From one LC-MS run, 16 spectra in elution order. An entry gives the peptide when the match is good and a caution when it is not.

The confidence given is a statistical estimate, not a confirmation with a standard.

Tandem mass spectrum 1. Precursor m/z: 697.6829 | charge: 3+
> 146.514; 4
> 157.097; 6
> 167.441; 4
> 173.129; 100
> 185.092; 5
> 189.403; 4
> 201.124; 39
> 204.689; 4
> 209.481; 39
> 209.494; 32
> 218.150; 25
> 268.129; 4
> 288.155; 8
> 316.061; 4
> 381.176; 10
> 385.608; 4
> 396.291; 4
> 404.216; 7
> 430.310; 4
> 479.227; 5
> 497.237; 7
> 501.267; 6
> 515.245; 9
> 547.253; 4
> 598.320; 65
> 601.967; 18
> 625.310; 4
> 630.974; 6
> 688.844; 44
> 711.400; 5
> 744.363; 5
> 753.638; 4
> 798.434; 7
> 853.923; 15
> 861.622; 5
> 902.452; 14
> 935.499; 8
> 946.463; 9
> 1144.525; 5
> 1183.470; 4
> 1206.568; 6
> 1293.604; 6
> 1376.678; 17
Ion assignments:
ion	m/z
y2	218.15
y4	404.22
y5	501.27
y6	598.32
y7	711.40
y8	798.43
y9	935.50
y13	1376.68
y13^2	688.84
y16^2	853.92
y17^2	902.45
y17^3	601.97
y18^3	630.97
b2	201.12
b3	288.16
b12	1293.60
y14-NH3^2	744.36
a2	173.13
int(SP-CO)	157.10
int(SP)	185.09
int(PPAD)	381.18
Peptide candidates:
* TVSPTTQPQTN[+0.9840]HSLPPADAK: 85%
* TVSPTTQPQ[+0.9840]TNHSLPPADAK: 15%
The peaks do not settle the modification site.
Molecular formula: C89H143N25O33; Source protein: Oxygen-dependent coproporphyrinogen-III oxidase (hemF, P72848); Residues: 2-21

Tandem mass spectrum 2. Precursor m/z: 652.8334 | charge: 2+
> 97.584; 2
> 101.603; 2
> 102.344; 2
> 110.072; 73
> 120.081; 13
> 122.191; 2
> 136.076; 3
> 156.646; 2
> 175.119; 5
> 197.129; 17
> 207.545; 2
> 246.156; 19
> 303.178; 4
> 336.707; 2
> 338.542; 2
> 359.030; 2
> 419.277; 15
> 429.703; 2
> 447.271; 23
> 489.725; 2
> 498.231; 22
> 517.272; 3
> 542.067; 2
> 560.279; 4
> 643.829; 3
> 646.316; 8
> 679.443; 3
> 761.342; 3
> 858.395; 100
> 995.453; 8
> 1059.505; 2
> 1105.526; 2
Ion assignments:
ion	m/z
y1	175.12
y2	246.16
y5	517.27
y6	646.32
y7	761.34
y8	858.40
y8^2	429.70
y9	995.45
y9^2	498.23
b2	197.13
b4	447.27
b10	1059.51
a4	419.28
parent-H2O^2	643.83
H immonium	110.07
Peptide candidates:
* [+26.0157]-LGIHPDEAAEAR: 85%
* something unlisted: 15%
Source protein: Polyribonucleotide nucleotidyltransferase (pnp, P72659); Residues: 701-712

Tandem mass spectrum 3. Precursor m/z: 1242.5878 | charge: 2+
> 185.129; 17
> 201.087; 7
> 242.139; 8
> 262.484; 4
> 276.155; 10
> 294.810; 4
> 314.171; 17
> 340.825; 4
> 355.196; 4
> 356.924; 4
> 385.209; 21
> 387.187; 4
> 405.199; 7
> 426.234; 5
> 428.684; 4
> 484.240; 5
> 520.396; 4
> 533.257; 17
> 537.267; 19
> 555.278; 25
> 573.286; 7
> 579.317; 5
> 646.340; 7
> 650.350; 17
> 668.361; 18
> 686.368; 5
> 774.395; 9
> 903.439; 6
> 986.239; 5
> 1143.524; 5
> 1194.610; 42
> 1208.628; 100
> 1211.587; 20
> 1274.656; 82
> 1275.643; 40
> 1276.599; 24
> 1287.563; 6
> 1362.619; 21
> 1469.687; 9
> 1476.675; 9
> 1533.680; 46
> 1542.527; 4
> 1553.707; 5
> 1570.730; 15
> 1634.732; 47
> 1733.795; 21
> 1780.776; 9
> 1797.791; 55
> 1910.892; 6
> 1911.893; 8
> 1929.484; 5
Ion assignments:
ion	m/z
y2	276.16
y3	405.20
y4	533.26
y5	646.34
y6	774.40
y7	903.44
y11	1362.62
y12	1476.68
y13	1533.68
y14	1634.73
y15	1797.79
y16	1910.89
b2	185.13
b3	314.17
b4	385.21
b6	573.29
b7	686.37
y3-H2O	387.19
y10-CH4SO	1211.59
y13-CH4SO	1469.69
y14-CH4SO	1570.73
y15-CH4SO	1733.80
y15-NH3	1780.78
b6-H2O	555.28
b7-H2O	668.36
int(AE)	201.09
y16 iso1	1911.89
Peptide candidates:
* LAEASTIYTGNSPQM[+15.9949]EQLQEEK as its M+1 isotope: 99%
Molecular formula: C104H167N27O41S; Source protein: Exopolysaccharide export protein (epsB, P72877); Residues: 299-320

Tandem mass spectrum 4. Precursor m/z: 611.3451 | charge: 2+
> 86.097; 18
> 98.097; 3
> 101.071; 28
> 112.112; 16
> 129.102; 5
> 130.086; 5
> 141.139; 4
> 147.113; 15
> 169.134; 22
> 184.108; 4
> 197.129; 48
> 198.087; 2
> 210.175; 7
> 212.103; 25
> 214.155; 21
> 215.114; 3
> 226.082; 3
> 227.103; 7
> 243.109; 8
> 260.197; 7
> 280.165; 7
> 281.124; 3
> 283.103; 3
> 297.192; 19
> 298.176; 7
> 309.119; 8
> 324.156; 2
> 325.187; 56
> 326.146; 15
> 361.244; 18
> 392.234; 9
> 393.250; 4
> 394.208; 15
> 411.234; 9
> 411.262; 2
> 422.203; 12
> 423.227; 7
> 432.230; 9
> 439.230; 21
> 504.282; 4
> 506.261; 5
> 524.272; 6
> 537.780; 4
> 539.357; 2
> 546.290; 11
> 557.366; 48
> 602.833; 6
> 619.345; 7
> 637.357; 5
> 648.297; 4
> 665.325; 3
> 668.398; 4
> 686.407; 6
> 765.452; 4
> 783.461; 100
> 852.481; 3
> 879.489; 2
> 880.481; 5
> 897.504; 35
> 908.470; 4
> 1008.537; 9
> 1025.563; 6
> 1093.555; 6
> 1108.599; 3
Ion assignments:
ion	m/z
y1	147.11
y2	260.20
y3	361.24
y5	557.37
y6	686.41
y7	783.46
y7^2	392.23
y8	897.50
y9	1025.56
b2	197.13
b3	325.19
b4	439.23
b6	665.33
y1-H2O	129.10
y1-NH3	130.09
y5-H2O	539.36
y6-H2O	668.40
y7-H2O	765.45
y8-H2O	879.49
y8-NH3	880.48
y9-NH3	1008.54
y9-H2O^2	504.28
b4-NH3	422.20
b6-NH3	648.30
a1	112.11
a2	169.13
a3	297.19
a4	411.23
parent-NH3^2	602.83
int(NP-CO)	184.11
int(NP)	212.10
int(QN-CO)	215.11
int(PE)	227.10
int(QN)	243.11
int(PVT-H2O)	280.17
int(PVT)	298.18
int(PEP)	324.16
int(PVTI)	411.26
int(PEPV)	423.23
int(PEPVT)	524.27
int(PEPVTI)	637.36
L/I immonium	86.10
Q immonium	101.07
Peptide candidates:
* [+26.0157]-IGQNPEPVTIK: 80%
* something unlisted: 20%

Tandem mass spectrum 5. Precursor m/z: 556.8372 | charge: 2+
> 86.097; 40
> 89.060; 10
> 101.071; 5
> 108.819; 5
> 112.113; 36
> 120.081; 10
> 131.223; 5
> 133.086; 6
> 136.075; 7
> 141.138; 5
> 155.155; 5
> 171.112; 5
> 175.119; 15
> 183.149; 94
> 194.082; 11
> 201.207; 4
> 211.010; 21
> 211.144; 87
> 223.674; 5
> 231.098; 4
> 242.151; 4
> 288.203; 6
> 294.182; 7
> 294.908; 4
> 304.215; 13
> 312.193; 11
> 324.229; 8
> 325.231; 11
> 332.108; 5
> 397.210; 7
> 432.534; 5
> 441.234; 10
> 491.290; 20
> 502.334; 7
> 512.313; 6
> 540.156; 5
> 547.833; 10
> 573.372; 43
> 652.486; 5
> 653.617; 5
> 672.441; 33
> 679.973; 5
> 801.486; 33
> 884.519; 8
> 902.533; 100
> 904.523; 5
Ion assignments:
ion	m/z
y1	175.12
y2	288.20
y4	502.33
y5	573.37
y6	672.44
y7	801.49
y8	902.53
b2	211.14
b3	312.19
b4	441.23
y8-H2O	884.52
b3-H2O	294.18
a1	112.11
a2	183.15
parent-H2O^2	547.83
int(VA)	171.11
int(TE)	231.10
L/I immonium	86.10
Peptide candidates:
* [+26.0157]-LATEVATILR: 70%
* something unlisted: 30%

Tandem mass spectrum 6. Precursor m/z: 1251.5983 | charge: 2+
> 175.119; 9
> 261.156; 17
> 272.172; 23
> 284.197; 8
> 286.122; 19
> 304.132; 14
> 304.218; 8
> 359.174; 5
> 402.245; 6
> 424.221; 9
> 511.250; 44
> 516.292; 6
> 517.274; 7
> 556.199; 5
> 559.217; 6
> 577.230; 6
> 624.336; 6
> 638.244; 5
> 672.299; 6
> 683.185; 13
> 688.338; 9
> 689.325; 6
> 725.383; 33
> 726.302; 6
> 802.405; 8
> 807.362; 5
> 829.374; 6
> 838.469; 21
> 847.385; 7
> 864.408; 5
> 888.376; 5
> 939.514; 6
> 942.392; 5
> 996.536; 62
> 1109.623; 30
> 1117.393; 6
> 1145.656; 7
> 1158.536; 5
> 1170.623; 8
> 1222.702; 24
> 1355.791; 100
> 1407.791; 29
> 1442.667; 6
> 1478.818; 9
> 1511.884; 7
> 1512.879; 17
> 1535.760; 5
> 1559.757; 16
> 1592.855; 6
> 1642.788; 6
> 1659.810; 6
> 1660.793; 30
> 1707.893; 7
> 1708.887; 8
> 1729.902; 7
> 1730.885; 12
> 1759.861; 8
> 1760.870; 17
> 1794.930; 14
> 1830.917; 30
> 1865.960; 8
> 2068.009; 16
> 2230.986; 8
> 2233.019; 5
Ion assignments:
ion	m/z
y2	261.16
y3	424.22
y4	511.25
y5	624.34
y6	725.38
y7	838.47
y8	939.51
y9	996.54
y10	1109.62
y11	1222.70
y13	1407.79
y14	1478.82
y15	1592.86
y16	1707.89
y17	1794.93
y18	1865.96
y20	2068.01
b3	304.13
b3-H2O	286.12
int(LIG)	284.20
y16 iso1	1708.89
Peptide candidates:
* MTAMSN[+0.9840]ASDNAGQLIGTLTLSYNK: 90%
Molecular formula: C104H172N28O39S2; Source protein: ATP synthase gamma chain (atpG, P17253); Residues: 271-294

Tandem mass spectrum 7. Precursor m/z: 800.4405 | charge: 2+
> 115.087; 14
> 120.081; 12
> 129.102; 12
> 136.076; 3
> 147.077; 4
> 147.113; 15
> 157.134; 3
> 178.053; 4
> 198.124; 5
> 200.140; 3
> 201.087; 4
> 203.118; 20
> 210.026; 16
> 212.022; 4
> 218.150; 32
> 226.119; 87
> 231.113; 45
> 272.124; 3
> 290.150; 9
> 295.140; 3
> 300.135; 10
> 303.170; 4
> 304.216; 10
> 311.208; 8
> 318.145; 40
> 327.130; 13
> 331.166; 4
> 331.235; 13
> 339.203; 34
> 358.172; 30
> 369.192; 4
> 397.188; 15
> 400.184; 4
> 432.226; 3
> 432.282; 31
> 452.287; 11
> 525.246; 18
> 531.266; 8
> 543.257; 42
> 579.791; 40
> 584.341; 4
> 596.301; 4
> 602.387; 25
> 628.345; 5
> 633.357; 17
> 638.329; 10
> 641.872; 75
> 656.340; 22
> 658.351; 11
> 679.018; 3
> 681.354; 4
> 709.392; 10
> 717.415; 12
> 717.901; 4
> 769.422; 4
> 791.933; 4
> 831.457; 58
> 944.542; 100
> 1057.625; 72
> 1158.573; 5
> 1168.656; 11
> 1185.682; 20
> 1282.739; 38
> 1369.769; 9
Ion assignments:
ion	m/z
y1	147.11
y2	218.15
y3	331.24
y4	432.28
y6	602.39
y7	717.42
y8	831.46
y9	944.54
y10	1057.63
y11	1185.68
y12	1282.74
y12^2	641.87
y13	1369.77
b2	231.11
b3	318.15
b5	543.26
b6	656.34
b7	769.42
y1-H2O	129.10
y2-H2O	200.14
y11-NH3	1168.66
y11-H2O^2	584.34
y12-NH3^2	633.36
b3-H2O	300.14
b4-H2O	397.19
b5-H2O	525.25
b6-H2O	638.33
a2	203.12
a3	290.15
a6	628.35
parent-NH3^2	791.93
int(PQ-CO)	198.12
int(PQ)	226.12
int(PQI)	339.20
int(INDG)	400.18
int(PQII)	452.29
int(PQIIND)	681.35
F immonium	120.08
Peptide candidates:
* [+26.0157]-FGSPQIINDGITIAK: 85%
* something unlisted: 15%
Source protein: Chaperonin GroEL 1 (groEL1, Q05972); Residues: 43-57

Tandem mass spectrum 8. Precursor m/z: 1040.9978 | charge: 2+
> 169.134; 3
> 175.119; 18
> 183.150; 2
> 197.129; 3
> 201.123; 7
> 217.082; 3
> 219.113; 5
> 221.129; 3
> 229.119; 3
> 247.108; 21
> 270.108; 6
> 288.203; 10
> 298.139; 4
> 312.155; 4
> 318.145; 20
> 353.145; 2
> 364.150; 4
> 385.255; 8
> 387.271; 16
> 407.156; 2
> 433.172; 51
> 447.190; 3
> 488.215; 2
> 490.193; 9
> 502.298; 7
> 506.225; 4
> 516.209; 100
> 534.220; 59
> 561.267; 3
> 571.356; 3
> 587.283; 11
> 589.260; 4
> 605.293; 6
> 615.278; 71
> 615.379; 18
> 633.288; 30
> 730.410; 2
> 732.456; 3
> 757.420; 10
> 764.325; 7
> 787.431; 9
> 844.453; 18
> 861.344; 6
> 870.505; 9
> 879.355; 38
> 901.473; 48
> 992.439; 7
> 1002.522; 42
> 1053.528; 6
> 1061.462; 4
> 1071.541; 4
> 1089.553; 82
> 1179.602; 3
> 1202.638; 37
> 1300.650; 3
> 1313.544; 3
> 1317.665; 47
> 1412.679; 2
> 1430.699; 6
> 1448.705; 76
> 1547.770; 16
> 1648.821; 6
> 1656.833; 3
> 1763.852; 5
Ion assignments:
ion	m/z
y1	175.12
y2	288.20
y3	387.27
y4	502.30
y5	615.38
y6	730.41
y7	787.43
y8	844.45
y9	901.47
y10	1002.52
y11	1089.55
y12	1202.64
y13	1317.67
y14	1448.71
y15	1547.77
y16	1648.82
y17	1763.85
b2	247.11
b3	318.15
b4	433.17
b5	534.22
b6	633.29
b7	764.33
b8	879.36
b9	992.44
y11-H2O	1071.54
y13-NH3	1300.65
y14-H2O	1430.70
b5-H2O	516.21
b6-H2O	615.28
b8-H2O	861.34
b10-H2O	1061.46
a2	219.11
a5	506.23
a6	605.29
int(TV)	201.12
int(DT)	217.08
int(DL)	229.12
int(DTVM)	447.19
Peptide candidates:
* [+26.0157]-YGADTVMDLSTGGGDLDVIR: 90%
Source protein: Phosphomethylpyrimidine synthase (thiC, Q55894); Residues: 103-122

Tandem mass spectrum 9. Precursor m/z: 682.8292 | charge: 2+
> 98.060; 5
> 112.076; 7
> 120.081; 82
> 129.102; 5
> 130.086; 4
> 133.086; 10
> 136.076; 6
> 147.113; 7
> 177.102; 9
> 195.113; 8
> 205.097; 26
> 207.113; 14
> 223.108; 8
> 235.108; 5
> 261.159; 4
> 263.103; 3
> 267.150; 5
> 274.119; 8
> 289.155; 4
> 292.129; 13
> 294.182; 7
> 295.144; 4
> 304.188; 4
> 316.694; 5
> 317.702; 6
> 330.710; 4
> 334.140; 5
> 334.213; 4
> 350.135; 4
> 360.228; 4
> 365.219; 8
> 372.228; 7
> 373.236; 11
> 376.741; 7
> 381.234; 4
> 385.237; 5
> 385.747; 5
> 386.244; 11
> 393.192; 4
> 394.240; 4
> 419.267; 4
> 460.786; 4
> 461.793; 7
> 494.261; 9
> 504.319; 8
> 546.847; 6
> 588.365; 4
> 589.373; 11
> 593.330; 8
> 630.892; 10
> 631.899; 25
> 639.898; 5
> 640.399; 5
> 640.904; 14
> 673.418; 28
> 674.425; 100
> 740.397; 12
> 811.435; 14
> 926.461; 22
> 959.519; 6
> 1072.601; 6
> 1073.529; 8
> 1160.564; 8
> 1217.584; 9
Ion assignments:
ion	m/z
y1	147.11
y2	294.18
y3	365.22
y4	494.26
y5	593.33
y6	740.40
y7	811.44
y8	926.46
y9	1073.53
y10	1160.56
y11	1217.58
b2	205.10
b3	292.13
y1-H2O	129.10
y1-NH3	130.09
b3-H2O	274.12
a2	177.10
int(FDA)	334.14
int(SFD)	350.14
F immonium	120.08
Peptide candidates:
* FGSFDAFVEAFK: 99%
Molecular formula: C67H89N13O18; Source protein: Superoxide dismutase [Fe] (sodB, P77968); Residues: 106-117; Cleavage: one end was not made by the enzyme

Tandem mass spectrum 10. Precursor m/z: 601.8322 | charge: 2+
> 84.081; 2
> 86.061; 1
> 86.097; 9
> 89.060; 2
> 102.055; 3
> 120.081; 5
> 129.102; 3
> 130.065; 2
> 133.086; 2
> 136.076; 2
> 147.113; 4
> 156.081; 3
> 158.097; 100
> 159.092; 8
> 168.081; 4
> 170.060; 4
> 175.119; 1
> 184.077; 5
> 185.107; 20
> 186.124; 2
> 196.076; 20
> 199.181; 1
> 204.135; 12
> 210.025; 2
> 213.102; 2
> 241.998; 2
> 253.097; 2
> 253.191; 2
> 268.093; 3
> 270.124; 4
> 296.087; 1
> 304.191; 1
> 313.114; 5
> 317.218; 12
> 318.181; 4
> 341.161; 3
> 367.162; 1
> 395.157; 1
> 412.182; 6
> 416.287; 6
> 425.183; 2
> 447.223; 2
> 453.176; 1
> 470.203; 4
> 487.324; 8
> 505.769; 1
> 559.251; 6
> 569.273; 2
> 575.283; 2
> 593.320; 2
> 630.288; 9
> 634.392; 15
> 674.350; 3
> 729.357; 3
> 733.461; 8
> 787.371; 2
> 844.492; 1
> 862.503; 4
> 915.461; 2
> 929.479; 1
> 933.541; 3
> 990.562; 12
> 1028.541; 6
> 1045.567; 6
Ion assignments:
ion	m/z
y1	147.11
y2	204.14
y3	317.22
y4	416.29
y5	487.32
y6	634.39
y7	733.46
y8	862.50
y9	933.54
y10	990.56
b1	213.10
b2	270.12
b3	341.16
b4	470.20
b5	569.27
b7	787.37
y1-H2O	129.10
y2-H2O	186.12
y8-H2O	844.49
a1	185.11
parent-NH3^2	593.32
int(VFA)	318.18
int(AEVF)	447.22
K-NH3 immonium	84.08
L/I immonium	86.10
E immonium	102.06
F immonium	120.08
W immonium	159.09
Peptide candidates:
* [+26.0157]-WGAEVFAVLGK: 75%
* something unlisted: 25%

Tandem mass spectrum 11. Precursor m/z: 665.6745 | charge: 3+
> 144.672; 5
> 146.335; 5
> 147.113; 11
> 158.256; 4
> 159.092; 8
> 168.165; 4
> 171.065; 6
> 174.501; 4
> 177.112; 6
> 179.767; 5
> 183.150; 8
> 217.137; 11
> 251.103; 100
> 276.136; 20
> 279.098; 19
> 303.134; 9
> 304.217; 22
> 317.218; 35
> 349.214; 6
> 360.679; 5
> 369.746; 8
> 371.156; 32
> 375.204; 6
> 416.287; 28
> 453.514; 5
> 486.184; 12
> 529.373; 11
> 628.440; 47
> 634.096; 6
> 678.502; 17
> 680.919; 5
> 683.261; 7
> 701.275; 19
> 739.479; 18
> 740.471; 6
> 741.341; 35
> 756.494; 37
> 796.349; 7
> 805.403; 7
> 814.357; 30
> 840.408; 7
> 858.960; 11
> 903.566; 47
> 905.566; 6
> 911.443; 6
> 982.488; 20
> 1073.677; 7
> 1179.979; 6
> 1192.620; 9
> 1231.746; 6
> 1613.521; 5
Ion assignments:
ion	m/z
y1	147.11
y3	317.22
y4	416.29
y5	529.37
y6	628.44
y7	756.49
y8	903.57
y10	1073.68
y12	1231.75
y17^2	858.96
b2	279.10
y7-NH3	739.48
a2	251.10
int(FQ)	276.14
int(PGTD)	371.16
int(FQV)	375.20
int(PGTDN[+0.9840])	486.18
Peptide candidates:
* DYPGTDN[+0.9840]GTGLFQVLVGLK: 90%
Molecular formula: C90H139N21O30; Source protein: Phosphoribulokinase (prk, P37101); Residues: 296-314

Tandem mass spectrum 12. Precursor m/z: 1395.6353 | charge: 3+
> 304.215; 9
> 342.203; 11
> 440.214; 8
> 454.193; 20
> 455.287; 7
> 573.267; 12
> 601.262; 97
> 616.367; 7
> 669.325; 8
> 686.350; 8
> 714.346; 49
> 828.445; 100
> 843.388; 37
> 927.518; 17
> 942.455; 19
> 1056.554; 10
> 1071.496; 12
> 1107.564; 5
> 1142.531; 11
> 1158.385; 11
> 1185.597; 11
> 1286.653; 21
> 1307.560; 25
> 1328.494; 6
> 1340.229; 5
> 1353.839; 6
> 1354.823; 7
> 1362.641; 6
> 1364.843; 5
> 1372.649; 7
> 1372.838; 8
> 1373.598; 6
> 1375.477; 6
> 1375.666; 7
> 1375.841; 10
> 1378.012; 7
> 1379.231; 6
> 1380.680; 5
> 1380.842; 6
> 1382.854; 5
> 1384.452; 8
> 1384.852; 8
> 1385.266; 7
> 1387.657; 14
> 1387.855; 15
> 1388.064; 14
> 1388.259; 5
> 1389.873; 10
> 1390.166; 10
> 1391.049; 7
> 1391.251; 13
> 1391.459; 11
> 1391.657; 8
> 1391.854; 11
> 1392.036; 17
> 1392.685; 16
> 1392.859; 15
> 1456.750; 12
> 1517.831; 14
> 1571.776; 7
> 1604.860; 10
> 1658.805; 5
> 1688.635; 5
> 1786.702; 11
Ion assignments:
ion	m/z
y5	616.37
y7	828.45
y8	927.52
y9	1056.55
y10	1185.60
y11	1286.65
y13	1456.75
y14	1571.78
y15	1658.81
b4-H2O	454.19
b5-H2O	601.26
b6-H2O	714.35
b7-H2O	843.39
b8-H2O	942.46
b9-H2O	1071.50
b10-H2O	1142.53
int(IEV)	342.20
int(PDNL)	440.21
Peptide candidates:
* Q[+0.9840]DLNFIEVEALDAQPGDTFMMC[+57.0215]SDGLTEEVPDNLIEK: 70%
* QDLNFIEVEALDAQ[+0.9840]PGDTFMMC[+57.0215]SDGLTEEVPDNLIEK: 5%
* QDLN[+0.9840]FIEVEALDAQPGDTFMMC[+57.0215]SDGLTEEVPDNLIEK: 5%
* something unlisted: 20%
Source protein: Sll1771 protein (sll1771, P73626); Residues: 176-212

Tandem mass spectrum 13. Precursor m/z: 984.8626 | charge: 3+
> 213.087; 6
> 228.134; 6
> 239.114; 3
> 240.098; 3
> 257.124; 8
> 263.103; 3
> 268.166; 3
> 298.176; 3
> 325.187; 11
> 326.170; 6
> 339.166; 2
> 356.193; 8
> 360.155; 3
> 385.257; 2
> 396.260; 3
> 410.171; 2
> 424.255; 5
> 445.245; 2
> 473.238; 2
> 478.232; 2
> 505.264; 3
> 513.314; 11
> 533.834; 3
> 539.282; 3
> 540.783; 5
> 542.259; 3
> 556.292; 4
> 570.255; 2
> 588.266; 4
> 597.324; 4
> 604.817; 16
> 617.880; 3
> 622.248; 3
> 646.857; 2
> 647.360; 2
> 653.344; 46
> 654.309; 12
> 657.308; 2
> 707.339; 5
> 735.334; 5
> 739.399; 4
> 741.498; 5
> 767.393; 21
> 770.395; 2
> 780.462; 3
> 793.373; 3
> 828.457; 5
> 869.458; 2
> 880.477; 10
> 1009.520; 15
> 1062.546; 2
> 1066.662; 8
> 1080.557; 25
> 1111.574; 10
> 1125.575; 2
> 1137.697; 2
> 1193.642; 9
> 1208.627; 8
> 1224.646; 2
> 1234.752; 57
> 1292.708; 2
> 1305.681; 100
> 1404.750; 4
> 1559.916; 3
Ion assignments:
ion	m/z
y3	385.26
y4	513.31
y7	828.46
y10	1111.57
y10^2	556.29
y11	1208.63
y11^2	604.82
y12	1305.68
y12^2	653.34
y13	1404.75
b3	268.17
b4	325.19
b5	424.26
b6	539.28
b7	654.31
b8	767.39
b9	880.48
b10	1009.52
b11	1080.56
b12	1193.64
b13	1292.71
b11-H2O	1062.55
a5	396.26
a8	739.40
int(VQ)	228.13
int(QQ)	257.12
int(VQQ)	356.19
int(PPPAD)	478.23
Peptide candidates:
* [+26.0157]-AGIGVDDILEAIVQQVPPPADTVDQPLR: 90%
Source protein: Elongation factor 4 (lepA, P74751); Residues: 170-197

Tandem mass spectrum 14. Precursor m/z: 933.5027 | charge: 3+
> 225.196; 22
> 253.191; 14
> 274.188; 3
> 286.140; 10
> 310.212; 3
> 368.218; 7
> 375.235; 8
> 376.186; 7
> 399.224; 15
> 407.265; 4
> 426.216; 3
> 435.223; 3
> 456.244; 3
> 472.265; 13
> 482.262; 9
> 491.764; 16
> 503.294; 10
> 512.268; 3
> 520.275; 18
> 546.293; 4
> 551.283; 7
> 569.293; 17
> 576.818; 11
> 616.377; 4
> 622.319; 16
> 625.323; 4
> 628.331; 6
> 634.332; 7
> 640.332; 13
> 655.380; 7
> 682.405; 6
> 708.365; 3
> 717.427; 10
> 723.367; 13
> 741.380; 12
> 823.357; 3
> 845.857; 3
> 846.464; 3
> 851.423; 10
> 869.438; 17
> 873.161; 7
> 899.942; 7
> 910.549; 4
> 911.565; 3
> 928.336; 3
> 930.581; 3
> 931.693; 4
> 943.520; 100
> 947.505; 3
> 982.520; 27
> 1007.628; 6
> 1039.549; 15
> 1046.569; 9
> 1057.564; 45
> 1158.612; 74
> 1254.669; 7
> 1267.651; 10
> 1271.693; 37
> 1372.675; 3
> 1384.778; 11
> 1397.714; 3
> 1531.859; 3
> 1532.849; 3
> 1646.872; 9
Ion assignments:
ion	m/z
y2	274.19
y3	375.24
y4	503.29
y5	616.38
y6	717.43
y7	846.46
y8	943.52
y8^2	472.27
y9	1057.56
y10	1158.61
y11	1271.69
y12	1384.78
y13	1531.86
y14	1646.87
b2	253.19
b3	368.22
b4	482.26
b5	569.29
b6	640.33
b7	741.38
b8	869.44
b9	982.52
b10	1039.55
b12	1267.65
y9-H2O^2	520.28
y11-NH3	1254.67
b5-H2O	551.28
b6-H2O	622.32
b7-H2O	723.37
b8-H2O	851.42
a2	225.20
int(GLD)	286.14
int(LDF)	376.19
int(LGLD)	399.22
Peptide candidates:
* [+26.0157]-ILDNSATQLGLDFLITNPETLQTVR: 85%
* something unlisted: 15%
Source protein: General secretion pathway protein E (gspE, Q55155); Residues: 337-361

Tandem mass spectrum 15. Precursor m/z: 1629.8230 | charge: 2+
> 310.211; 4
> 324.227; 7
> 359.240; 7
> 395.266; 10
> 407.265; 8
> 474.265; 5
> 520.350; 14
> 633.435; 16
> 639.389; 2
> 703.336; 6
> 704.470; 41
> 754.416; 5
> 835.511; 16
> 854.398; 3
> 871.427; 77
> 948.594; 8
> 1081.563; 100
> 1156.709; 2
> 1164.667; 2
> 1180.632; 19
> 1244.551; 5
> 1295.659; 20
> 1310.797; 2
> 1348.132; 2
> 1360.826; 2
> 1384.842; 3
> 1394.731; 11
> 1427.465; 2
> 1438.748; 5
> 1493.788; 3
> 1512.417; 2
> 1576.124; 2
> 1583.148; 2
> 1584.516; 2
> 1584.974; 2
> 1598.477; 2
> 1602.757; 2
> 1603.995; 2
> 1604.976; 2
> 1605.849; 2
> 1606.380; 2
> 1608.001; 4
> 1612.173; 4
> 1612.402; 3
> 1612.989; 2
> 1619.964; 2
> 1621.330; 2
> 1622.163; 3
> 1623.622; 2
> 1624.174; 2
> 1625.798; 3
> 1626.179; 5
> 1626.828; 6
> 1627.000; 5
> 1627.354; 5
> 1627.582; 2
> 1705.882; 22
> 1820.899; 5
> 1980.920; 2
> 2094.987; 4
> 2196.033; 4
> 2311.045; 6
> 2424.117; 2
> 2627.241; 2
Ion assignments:
ion	m/z
y3	359.24
y4	474.27
y6	703.34
y8	871.43
y10	1081.56
y11	1180.63
y12	1295.66
y13	1394.73
y14	1493.79
y16	1705.88
y17	1820.90
y18	1980.92
y19	2094.99
y20	2196.03
y21	2311.05
y22	2424.12
b3	310.21
b4	407.27
b5	520.35
b6	633.44
b7	704.47
b8	835.51
b9	948.59
b11	1164.67
b13	1438.75
y8-NH3	854.40
int(IPI)	324.23
int(PIIA)	395.27
int(PIIAML)	639.39
Peptide candidates:
* [+26.0157]-LGIPIIAMLDTNC[+57.0215]DPDVVDVPIPANDDAIR: 90%
Source protein: Small ribosomal subunit protein uS2 (rpsB, P74071); Residues: 179-208

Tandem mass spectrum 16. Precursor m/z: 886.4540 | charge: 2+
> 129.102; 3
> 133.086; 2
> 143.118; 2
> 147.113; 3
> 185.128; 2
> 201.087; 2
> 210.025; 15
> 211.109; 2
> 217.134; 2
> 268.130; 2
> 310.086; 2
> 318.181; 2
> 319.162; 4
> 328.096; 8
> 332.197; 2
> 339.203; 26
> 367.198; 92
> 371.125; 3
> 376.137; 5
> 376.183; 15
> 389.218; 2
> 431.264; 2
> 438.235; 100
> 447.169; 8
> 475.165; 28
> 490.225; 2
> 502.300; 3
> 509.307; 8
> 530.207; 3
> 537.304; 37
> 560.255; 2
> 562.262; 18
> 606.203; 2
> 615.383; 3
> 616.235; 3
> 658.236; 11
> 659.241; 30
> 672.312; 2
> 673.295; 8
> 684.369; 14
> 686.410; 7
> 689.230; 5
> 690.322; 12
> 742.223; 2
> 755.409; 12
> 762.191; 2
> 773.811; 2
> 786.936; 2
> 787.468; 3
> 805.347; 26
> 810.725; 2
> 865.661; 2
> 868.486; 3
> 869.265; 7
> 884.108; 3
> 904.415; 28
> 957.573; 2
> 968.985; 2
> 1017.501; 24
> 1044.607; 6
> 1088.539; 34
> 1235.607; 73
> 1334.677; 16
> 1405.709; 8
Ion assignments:
ion	m/z
y1	147.11
y3	319.16
y4	376.18
y5	562.26
y6	690.32
y7	805.35
y8	904.42
y9	1017.50
y10	1088.54
y11	1235.61
y12	1334.68
y13	1405.71
b2	211.11
b3	268.13
b4	367.20
b5	438.24
b6	537.30
b7	684.37
b8	755.41
b9	868.49
y1-H2O	129.10
y6-H2O	672.31
y6-NH3	673.30
a4	339.20
a6	509.31
int(AL)	185.13
int(AVF)	318.18
int(FAL)	332.20
int(AVFA)	389.22
int(VFAL)	431.26
Peptide candidates:
* LN[-17.0265]GVAVFALVDQWGGDK: 70%
* something unlisted: 30%

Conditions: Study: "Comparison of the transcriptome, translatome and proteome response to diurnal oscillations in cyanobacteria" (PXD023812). The sample originates from Synechocystis sp. PCC 6803 substr. GT-I. Experimental condition: strain: PCC 6803 substrain GT-I; material: cells; medium: BG-11; setting: turbidostat photobioreactor, artificial day-night light regime, 7% CO2. The proteins had been digested by trypsin. MS/MS on Q Exactive HF, fragmentation by HCD.